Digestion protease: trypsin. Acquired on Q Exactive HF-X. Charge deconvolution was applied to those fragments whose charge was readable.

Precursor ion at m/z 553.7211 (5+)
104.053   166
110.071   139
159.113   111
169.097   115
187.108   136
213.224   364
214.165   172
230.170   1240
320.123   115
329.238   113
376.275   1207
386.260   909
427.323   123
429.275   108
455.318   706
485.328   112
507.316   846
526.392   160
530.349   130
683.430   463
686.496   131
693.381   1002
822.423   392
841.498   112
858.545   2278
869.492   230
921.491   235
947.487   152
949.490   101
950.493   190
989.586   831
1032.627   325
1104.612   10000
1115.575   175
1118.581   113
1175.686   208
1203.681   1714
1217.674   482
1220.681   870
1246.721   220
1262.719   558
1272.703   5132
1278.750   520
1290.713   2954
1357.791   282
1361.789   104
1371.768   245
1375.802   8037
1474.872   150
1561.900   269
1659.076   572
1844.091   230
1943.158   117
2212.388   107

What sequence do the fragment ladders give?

Precursor at m/z 553.7211 and 5+, hence neutral mass 2763.569 Da.

y ions, from the C-terminus, starting at water plus a proton (19.018):
y1 376.275: +357.257 = K(+229.16)
y2 507.316: +131.041 = M
y? 693.381: +186.065 = a gap (could be W, or A + D, or E + G, in either order)
y? 822.423: +129.042 = E
y? 921.491: +99.068 = V
y? 1278.750: +357.259 = K(+229.16)
y? 1375.802: +97.052 = P
y? 1474.872: +99.070 = V
y? 1561.900: +87.028 = S
Final y -> MH+: 1202.68 = residues not identified by this step

b series, N-terminal end first, starting from the mass of a proton (1.007):
b1 329.238: +328.231 = V with the terminal +229.16
b2 686.496: +357.258 = K(+229.16)
b4 858.545: +172.049 = a gap (could be D + G, in either order)
b5 989.586: +131.041 = M
b6 1104.612: +115.026 = D
b7 1203.681: +99.069 = V
b8 1290.713: +87.032 = S
b? 1844.091: +553.378 = residues not identified by this step
b? 1943.158: +99.067 = V

So far the sequence reads [TMT6plex]-VK[TMT6plex][gap 172.049]MDVSVPK[TMT6plex]VE[gap 186.065]MK[TMT6plex], with masses in place of the unread parts.

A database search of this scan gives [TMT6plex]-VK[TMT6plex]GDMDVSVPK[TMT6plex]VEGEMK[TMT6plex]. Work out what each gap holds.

172.049: GD, 172.048 by calculation
186.065: GE, 186.064 by calculation
The peptide's calculated mass is 2763.569 Da.

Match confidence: 0.99
Fragment ions: 104.053 [M immonium], 159.113 [int. VS-CO], 169.097 [int. VS-H2O], 187.108 [int. VS], 230.170 [tag ion], 329.238 [b1], 376.275 [y1], 427.323 [int. PK[TMT6plex]-CO], 455.318 [int. PK[TMT6plex]], 507.316 [y2], 683.430 [int. PK[TMT6plex]VE], 686.496 [b2], 693.381 [y4], 822.423 [y5], 858.545 [b4], 869.492 [int. PK[TMT6plex]VEGE], 921.491 [y6], 989.586 [b5], 1104.612 [b6], 1175.686 [a7], 1203.681 [b7], 1262.719 [a8], 1272.703 [b8-H2O], 1278.750 [y7], 1290.713 [b8], 1357.791 [y8-H2O], 1371.768 [b9-H2O], 1375.802 [y8], 1474.872 [y9], 1561.900 [y10], 1844.091 [b11], 1943.158 [b12]